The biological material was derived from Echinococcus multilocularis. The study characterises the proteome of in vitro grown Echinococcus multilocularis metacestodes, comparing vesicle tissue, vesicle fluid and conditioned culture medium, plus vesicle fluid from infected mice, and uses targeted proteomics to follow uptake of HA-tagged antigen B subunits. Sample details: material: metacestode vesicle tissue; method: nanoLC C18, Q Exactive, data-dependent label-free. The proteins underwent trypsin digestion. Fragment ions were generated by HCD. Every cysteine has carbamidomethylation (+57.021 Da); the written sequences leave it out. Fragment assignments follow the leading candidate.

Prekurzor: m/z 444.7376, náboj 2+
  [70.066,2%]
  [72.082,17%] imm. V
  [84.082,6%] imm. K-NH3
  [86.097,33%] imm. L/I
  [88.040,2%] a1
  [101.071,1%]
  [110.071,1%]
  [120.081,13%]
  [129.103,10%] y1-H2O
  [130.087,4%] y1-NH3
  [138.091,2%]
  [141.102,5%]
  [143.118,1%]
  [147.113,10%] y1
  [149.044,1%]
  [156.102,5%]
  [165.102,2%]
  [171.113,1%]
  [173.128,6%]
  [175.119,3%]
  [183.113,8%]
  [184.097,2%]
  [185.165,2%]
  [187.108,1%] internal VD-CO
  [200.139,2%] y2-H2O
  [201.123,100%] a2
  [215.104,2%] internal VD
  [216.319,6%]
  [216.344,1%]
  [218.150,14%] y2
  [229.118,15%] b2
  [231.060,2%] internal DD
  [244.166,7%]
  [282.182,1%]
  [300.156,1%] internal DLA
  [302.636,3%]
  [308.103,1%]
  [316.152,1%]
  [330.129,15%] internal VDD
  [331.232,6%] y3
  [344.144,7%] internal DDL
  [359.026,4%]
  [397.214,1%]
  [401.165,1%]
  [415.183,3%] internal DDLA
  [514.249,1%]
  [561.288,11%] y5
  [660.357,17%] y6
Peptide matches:
1) DLVDDLAK	99%
Modified residues: none; Formula: C38H65N9O15; Theoretical neutral mass: 887.4600 Da; Precursor mass error: +0.7 ppm; Backbone bonds with an ion: 5 of 7; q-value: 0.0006; Organism: Echinococcus multilocularis; Residues the ladder does not order: D1-L2